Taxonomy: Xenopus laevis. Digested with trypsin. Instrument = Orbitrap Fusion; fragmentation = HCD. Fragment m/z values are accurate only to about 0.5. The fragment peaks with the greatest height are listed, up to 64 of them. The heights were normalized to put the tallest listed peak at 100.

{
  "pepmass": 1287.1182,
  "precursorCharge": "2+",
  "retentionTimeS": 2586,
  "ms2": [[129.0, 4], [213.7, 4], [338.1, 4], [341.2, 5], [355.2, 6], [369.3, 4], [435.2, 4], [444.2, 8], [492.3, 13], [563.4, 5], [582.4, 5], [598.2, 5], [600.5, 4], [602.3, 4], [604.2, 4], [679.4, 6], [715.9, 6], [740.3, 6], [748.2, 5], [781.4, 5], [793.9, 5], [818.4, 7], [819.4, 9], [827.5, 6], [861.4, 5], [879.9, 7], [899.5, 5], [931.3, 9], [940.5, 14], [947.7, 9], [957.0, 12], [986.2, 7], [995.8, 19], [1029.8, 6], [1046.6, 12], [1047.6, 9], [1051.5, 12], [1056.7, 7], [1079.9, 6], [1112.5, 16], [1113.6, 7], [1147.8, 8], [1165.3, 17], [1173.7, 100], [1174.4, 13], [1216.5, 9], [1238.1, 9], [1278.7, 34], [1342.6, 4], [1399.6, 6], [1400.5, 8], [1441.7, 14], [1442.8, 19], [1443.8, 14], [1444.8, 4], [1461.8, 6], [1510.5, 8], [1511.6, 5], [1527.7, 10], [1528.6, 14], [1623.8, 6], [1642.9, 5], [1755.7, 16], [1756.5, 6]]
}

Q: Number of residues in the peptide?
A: Peptide length = 22 residues.

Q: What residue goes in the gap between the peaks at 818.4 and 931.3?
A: The observed gap, 112.9, agrees with the residue mass of leucine or isoleucine (L/I), 113.1.

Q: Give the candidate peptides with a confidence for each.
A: {"VKPQEHVIDQGDDGDNFYVIER": "99%"}

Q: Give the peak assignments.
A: 435.2 is b4-H2O | 582.4 is b5 | 679.4 is y5 | 818.4 is b7 | 931.3 is b8 | 940.5 is y7 | 1046.6 is b9 | 1047.6 is b9 isotope | 1112.5 is y9 | 1113.6 is y9 isotope | 1173.7 is y20(2+) | 1174.4 is b10 | 1342.6 is y11 | 1399.6 is y12 | 1461.8 is b13 | 1510.5 is y13-NH3 | 1511.6 is y13-NH3 isotope | 1527.7 is y13 | 1755.7 is y15

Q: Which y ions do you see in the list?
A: y5, y7, y9, y11, y12, y13, y15 and y20.